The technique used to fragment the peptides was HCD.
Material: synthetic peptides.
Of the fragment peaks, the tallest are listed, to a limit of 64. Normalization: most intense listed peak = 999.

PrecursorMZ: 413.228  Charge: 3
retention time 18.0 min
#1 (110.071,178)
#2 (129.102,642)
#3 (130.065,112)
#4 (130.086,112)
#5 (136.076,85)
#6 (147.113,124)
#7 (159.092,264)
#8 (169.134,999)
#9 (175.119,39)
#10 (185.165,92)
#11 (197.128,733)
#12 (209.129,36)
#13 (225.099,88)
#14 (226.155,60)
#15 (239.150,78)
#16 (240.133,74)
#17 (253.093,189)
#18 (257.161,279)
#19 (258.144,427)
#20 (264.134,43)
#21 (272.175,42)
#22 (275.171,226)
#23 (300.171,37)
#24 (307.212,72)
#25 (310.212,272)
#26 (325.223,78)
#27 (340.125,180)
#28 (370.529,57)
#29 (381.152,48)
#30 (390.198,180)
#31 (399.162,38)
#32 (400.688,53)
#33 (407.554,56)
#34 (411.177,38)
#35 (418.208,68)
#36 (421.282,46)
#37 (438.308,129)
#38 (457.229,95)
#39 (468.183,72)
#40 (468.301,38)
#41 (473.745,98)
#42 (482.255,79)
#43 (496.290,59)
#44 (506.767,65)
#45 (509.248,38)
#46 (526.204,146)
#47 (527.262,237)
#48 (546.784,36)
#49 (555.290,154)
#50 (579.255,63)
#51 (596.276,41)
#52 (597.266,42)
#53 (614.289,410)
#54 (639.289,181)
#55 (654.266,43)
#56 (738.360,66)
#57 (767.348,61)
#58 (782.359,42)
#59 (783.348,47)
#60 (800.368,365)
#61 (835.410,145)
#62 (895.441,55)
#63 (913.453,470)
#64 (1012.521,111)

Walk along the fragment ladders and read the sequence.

For the precursor at m/z 413.228 in charge state 3+, the neutral mass is 1236.662 Da.

y series (read from the C-terminus; start 19.018, water plus a proton):
y1 147.113: +128.095 = K
y2 275.171: +128.058 = Q
y3 390.198: +115.027 = D
y4 527.262: +137.064 = H
y5 614.289: +87.027 = S
y6 800.368: +186.079 = W
y7 913.453: +113.085 = L/I
y8 1012.521: +99.068 = V
MH+ exceeds the last y ion by 225.15, corresponding to a gap (could be K + P, in either order)

Beginning at a proton (1.007), read the b ions from the N-terminus:
b2 226.155: +225.148 = a gap (could be K + P, in either order)
b3 325.223: +99.068 = V
b4 438.308: +113.085 = L/I

That gives <225.148>VLWSHDQK; these steps do not settle the rest. L stands for leucine or isoleucine, which have the same mass.

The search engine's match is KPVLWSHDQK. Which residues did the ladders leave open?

- KP: calculated 225.148, observed 225.148
Peptide mass: 1236.662 Da (calculated).

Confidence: very high, 99%
Fragment assignments: 110.071 = immonium H | 129.102 = y1-18 | 130.086 = y1-17 | 147.113 = y1 | 159.092 = immonium W | 169.134 = internal-PV-28 | 197.128 = internal-PV | 209.129 = b2-17 | 225.099 = internal-SH | 226.155 = b2 | 253.093 = internal-HD | 257.161 = y2-18 | 258.144 = y2-17 | 264.134 = y4(2+) | 272.175 = internal-LW-28 | 275.171 = y2 | 300.171 = internal-LW | 307.212 = b3-18 | 310.212 = internal-PVL | 325.223 = b3 | 340.125 = internal-SHD | 370.529 = y9(3+) | 381.152 = internal-HDQ | 390.198 = y3 | 400.688 = y6(2+) | 407.554 = prec-17(3+) | 411.177 = internal-WSH | 421.282 = b4-17 | 438.308 = b4 | 457.229 = y7(2+) | 468.183 = internal-SHDQ | 473.745 = b8-17(2+) | 482.255 = b8(2+) | 496.290 = internal-PVLW | 506.767 = y8(2+) | 509.248 = y4-18 | 526.204 = internal-WSHD | 527.262 = y4 | 555.290 = y9(2+) | 596.276 = y5-18 | 597.266 = y5-17 | 614.289 = y5 | 782.359 = y6-18 | 783.348 = y6-17 | 800.368 = y6 | 895.441 = y7-18 | 913.453 = y7 | 1012.521 = y8